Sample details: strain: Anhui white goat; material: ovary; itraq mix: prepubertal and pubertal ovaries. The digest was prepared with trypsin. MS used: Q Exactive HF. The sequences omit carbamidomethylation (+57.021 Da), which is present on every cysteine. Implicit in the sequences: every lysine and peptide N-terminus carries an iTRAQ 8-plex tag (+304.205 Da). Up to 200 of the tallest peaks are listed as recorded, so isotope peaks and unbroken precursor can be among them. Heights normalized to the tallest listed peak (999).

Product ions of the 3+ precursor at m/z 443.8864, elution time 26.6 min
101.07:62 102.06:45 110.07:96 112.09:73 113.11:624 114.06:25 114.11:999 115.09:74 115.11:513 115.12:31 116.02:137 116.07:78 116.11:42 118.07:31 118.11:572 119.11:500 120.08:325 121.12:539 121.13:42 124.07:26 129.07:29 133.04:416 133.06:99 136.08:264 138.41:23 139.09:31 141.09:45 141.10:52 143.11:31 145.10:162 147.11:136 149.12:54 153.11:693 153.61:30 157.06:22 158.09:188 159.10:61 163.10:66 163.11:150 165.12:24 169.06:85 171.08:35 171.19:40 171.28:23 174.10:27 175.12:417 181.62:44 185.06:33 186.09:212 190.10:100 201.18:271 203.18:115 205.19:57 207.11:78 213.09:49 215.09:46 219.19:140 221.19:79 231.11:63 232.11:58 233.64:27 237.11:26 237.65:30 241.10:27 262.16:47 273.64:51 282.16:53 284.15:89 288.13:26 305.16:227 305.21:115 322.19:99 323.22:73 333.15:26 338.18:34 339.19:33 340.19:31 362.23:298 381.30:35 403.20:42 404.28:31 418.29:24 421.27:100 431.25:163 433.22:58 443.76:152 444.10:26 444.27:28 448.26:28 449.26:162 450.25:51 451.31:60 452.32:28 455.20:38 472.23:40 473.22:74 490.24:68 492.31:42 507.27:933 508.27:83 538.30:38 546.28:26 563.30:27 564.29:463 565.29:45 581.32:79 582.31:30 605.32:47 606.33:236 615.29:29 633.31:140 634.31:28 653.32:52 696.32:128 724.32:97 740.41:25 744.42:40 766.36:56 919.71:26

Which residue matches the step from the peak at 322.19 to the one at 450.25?
The step is 128.06; glutamine (Q) has residue mass 128.06 and matches it.

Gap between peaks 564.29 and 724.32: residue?
The difference is 160.03, which corresponds to cysteine (C) with carbamidomethylation, residue mass 160.03.

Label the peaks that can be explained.
175.12 = y(1) +R; 322.19 = y(2) +F; 450.25 = y(3) +Q; 507.27 = y(4) +G; 606.33 = y(5) +V; 766.36 = y(6) +C; 362.23 = b(1) +G; 449.26 = b(2) +S; 564.29 = b(3) +D; 724.32 = b(4) +C; 158.09 = y(1)-NH3; 305.16 = y(2)-NH3; 433.22 = y(3)-NH3; 490.24 = y(4)-NH3; 431.25 = b(2)-H2O; 546.28 = b(3)-H2O; 421.27 = a(2); 696.32 = a(4); 333.15 = GQF internal; 101.07 = Imm-Q; 112.09 = Imm-R-NH3; 133.04 = Imm-C(cam); 305.21 = whole tag; 113.11 = reporter; 114.11 = reporter; 115.11 = reporter; 115.12 = reporter; 116.11 = reporter; 118.11 = reporter; 119.11 = reporter; 121.12 = reporter; 508.27 = y(4)+i; 565.29 = b(3)+i

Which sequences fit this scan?
GSDCVGQFR (near certain, 99%)

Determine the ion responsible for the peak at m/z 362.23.
Assignment for m/z 362.23: b(1), i.e. the first residue (G), charge 1+.

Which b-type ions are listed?
b1, b2, b3 and b4.

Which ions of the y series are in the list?
y1, y2, y3, y4, y5 and y6.

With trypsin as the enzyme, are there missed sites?
No missed sites.